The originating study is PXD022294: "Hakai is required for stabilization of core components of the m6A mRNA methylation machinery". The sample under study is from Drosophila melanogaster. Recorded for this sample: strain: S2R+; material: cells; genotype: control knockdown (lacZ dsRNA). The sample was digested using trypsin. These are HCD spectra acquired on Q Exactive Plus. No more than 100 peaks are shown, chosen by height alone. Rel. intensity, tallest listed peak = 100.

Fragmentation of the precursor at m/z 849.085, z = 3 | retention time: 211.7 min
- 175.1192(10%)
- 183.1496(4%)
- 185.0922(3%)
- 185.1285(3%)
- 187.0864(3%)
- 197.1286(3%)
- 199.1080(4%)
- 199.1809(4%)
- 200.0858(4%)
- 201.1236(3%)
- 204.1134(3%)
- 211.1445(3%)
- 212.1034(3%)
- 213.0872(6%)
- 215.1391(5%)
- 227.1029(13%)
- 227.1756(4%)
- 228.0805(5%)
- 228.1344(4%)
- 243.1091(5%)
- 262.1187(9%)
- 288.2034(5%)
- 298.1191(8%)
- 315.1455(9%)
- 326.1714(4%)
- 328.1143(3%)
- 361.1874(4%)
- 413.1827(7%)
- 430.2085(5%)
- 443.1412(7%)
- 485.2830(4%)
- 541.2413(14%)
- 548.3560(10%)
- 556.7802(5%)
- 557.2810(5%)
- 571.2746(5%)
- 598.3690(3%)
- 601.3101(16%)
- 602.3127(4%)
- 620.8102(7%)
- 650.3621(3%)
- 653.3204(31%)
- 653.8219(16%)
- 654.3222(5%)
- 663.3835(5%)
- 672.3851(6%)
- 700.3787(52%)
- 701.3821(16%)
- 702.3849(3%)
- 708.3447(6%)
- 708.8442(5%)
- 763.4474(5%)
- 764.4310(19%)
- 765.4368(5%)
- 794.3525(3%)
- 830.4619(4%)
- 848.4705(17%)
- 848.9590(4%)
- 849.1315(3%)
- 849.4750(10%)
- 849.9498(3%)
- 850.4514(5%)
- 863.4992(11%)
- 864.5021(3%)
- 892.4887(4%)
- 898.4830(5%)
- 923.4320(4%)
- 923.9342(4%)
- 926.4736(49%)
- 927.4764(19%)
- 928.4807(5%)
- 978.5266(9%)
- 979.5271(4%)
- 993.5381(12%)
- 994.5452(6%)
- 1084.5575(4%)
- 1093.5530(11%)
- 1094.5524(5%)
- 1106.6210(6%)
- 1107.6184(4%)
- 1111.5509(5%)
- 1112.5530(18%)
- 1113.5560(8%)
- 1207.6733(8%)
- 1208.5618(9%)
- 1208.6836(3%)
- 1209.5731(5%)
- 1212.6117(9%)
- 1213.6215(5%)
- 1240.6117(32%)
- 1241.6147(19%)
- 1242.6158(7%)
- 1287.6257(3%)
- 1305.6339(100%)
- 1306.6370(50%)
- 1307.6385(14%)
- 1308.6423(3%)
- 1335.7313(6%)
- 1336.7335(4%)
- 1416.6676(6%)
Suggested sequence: ARFPEVPEWQPDDDVTDFILR
Conf.: high
Next best: nothing close
Modifications: none
Monoisotopic mass: 2544.2285 Da
Share of listed intensity explained: 78%
Taxon: Drosophila melanogaster
Measured neutral mass: 2544.233 Da
Stretches of unproven order: A1-E5, P7-E8, P11-D12, F18-I19
Peaks accounted for: 175.1192 is y1 | 185.0922 is int(PD-CO) | 197.1286 is int(VP) | 199.1080 is int(PE-CO) | 199.1809 is int(IL-CO) | 201.1236 is int(VT) | 213.0872 is int(PD) | 227.1029 is int(PE) | 227.1756 is int(IL) | 288.2034 is y2 | 315.1455 is int(WQ) | 326.1714 is int(PEV) | 328.1143 is int(PDD) | 413.1827 is int(PEW) | 443.1412 is int(PDDD) | 541.2413 is int(PEWQ) | 548.3560 is y4 | 556.7802 is b9²⁺ | 557.2810 is b9²⁺ iso1 | 601.3101 is b5 | 602.3127 is b5 iso1 | 620.8102 is b10²⁺ | 653.3204 is y11²⁺ | 653.8219 is y11²⁺ iso1 | 654.3222 is y11²⁺ iso2 | 663.3835 is y5 | 672.3851 is a6 | 700.3787 is b6 | 701.3821 is b6 iso1 | 702.3849 is b6 iso2 | 708.3447 is y12-H2O²⁺ | 708.8442 is y12-H2O²⁺ iso1 | 764.4310 is y6 | 765.4368 is y6 iso1 | 863.4992 is y7 | 864.5021 is y7 iso1 | 898.4830 is a8 | 923.4320 is y15²⁺ | 923.9342 is y15²⁺ iso1 | 926.4736 is b8 | 927.4764 is b8 iso1 | 928.4807 is b8 iso2 | 978.5266 is y8 | 979.5271 is y8 iso1 | 1084.5575 is a9 | 1093.5530 is y9 | 1094.5524 is y9 iso1 | 1112.5530 is b9 | 1113.5560 is b9 iso1 | 1212.6117 is a10 | 1213.6215 is a10 iso1 | 1240.6117 is b10 | 1241.6147 is b10 iso1 | 1242.6158 is b10 iso2 | 1287.6257 is y11-H2O | 1305.6339 is y11 | 1306.6370 is y11 iso1 | 1307.6385 is y11 iso2 | 1308.6423 is y11 iso3 | 1416.6676 is y12-NH3